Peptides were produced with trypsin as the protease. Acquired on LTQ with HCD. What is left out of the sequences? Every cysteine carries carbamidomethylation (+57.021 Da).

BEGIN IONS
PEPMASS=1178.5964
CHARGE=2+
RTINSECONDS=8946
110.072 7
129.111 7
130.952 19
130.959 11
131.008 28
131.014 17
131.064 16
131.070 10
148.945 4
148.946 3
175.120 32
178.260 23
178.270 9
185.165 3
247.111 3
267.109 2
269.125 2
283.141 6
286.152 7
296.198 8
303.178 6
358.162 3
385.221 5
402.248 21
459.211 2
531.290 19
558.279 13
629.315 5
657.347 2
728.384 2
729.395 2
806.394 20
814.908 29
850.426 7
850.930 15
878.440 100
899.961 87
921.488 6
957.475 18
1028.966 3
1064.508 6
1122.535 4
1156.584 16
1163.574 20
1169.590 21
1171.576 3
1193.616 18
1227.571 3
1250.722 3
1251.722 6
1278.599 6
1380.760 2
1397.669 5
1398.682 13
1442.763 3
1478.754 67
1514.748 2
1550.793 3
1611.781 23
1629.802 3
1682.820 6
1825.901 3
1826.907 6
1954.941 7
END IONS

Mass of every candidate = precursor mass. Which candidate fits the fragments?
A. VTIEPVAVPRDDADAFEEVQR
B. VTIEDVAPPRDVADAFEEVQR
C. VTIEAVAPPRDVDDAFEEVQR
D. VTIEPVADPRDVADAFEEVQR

It is B, VTIEDVAPPRDVADAFEEVQR. Matched b and y ion counts: 10 for A, 19 for B, 9 for C and 13 for D.

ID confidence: 0.99
Fragment matches: 878.440 (y7) | 899.961 (y16++) | 1478.754 (b14) | 175.120 (y1) | 814.908 (y14++) | 1611.781 (y14-NH3) | 402.248 (y3) | 1169.590 (parent-H2O++) | 1163.574 (y10) | 806.394 (y14-NH3++) | 531.290 (y4) | 957.475 (y17++) | 1193.616 (b11) | 558.279 (b5) | 296.198 (b3-H2O) | 850.426 (y15++) | 1954.941 (b18) | 286.152 (y2-NH3) | 1278.599 (y11) | 1682.820 (y15-NH3) | 1064.508 (y9) | 303.178 (y2) | 1826.907 (b17 13C) | 385.221 (y3-NH3) | 1825.901 (b17) | 358.162 (internal IED) | 728.384 (b7) | 459.211 (internal TIED) | 657.347 (b6)